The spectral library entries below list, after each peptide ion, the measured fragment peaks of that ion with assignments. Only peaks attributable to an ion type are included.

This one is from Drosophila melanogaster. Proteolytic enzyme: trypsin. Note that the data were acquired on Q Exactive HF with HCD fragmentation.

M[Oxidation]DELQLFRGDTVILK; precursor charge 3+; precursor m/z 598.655
[129.103, 77.4] y1-H2O
[130.086, 58.8] y1-NH3
[147.113, 100.0] y1
[187.143, 37.3] y3++
[260.197, 62.3] y2
[577.319, 42.8] parent-CH4SO+++
[581.355, 50.8] y10++
[636.870, 34.0] y11-NH3++
[645.381, 45.0] y11++
[701.923, 68.4] y12++
[766.449, 34.8] y13++
How sure: 99%

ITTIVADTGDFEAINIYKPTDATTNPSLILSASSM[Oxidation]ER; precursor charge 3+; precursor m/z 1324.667
[298.176, 100.0] b3-H2O
[316.186, 28.5] b3
[401.276, 20.1] a4
[411.260, 40.4] b4-H2O
[415.255, 27.8] internal-TTIV
[429.271, 26.7] b4
[510.331, 13.1] b5-H2O
[528.339, 17.5] b5
[625.262, 16.4] y5
[696.290, 13.0] y6
[783.331, 41.2] y7
[832.417, 16.9] y8-CH4SO
[896.416, 45.6] y8
[1009.503, 32.8] y9
[1068.038, 15.7] y20++
[1242.665, 32.1] y12-CH4SO
[1263.142, 18.0] y23++
[1306.671, 85.9] y12
[1355.202, 11.7] y25++
[1420.707, 28.3] y13
[1493.250, 11.4] y27++
[1579.265, 26.9] y29++
[1622.804, 13.1] y15
[1629.804, 38.7] y30++
[1687.300, 29.6] y31++
[1693.854, 26.0] y16
[1722.814, 54.1] y32++
[1772.346, 33.5] y33++
[1942.983, 33.0] y19-CH4SO
[2006.975, 75.1] y19
[2135.055, 13.8] y20
How sure: 99%